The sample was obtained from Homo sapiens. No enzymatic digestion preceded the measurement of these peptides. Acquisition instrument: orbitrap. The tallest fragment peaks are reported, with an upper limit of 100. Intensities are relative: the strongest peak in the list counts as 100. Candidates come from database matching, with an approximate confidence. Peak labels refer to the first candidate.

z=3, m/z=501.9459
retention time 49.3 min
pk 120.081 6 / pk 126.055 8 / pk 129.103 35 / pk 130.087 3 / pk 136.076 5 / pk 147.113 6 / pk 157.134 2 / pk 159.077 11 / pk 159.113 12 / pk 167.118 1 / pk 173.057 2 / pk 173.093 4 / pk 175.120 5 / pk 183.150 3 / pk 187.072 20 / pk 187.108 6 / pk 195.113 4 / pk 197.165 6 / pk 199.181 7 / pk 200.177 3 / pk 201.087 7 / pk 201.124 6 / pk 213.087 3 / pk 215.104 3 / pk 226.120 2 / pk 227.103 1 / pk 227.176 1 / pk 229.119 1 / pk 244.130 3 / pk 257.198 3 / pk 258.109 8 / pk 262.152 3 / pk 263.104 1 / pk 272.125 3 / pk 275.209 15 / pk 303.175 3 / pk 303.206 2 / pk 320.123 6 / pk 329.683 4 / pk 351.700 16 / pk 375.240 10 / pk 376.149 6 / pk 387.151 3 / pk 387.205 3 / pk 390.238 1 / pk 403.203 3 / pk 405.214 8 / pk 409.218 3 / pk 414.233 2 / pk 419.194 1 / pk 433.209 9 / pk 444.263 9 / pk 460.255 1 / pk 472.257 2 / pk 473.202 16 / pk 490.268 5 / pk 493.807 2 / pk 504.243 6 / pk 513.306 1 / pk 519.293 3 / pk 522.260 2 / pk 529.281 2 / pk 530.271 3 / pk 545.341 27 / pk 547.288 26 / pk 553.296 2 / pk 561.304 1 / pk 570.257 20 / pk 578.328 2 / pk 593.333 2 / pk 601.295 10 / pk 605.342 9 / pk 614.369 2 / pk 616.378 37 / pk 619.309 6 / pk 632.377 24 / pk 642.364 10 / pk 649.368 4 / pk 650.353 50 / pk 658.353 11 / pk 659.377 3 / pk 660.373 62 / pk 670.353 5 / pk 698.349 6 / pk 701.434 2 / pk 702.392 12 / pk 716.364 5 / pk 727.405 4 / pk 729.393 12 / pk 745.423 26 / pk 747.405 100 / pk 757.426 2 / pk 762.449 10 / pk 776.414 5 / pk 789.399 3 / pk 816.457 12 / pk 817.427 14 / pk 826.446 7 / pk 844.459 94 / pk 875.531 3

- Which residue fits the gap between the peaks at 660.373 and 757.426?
  They sit 97.053 apart, and that matches proline (P) (residue mass 97.053).

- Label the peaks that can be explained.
  120.081 imm(F) | 129.103 y1-H2O | 130.087 y1-NH3 | 136.076 imm(Y) | 147.113 y1 | 167.118 PP-CO internal | 173.057 DG internal | 187.108 y3-NH3^2+ | 195.113 PP internal | 200.177 a2 | 244.130 DK internal | 257.198 y2-H2O | 263.104 FD internal | 275.209 y2 | 320.123 FDG internal | 375.240 b3 | 376.149 PYD internal | 390.238 y3 | 419.194 VFDG internal | 433.209 FDGI internal | 472.257 b4-H2O | 473.202 PPYD internal | 490.268 b4 | 504.243 PYDK internal | 519.293 a5 | 529.281 b5-H2O | 547.288 b5 | 553.296 y4 | 570.257 PPPYD internal | 632.377 a6 | 642.364 b6-H2O | 650.353 y5 | 660.373 b6 | 670.353 b12-H2O^2+ | 698.349 PPPYDK internal | 729.393 y6-H2O | 747.405 y6 | 757.426 b7 | 826.446 y7-H2O | 844.459 y7

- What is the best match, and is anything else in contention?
  KVFDGIPPPYDKK - 99%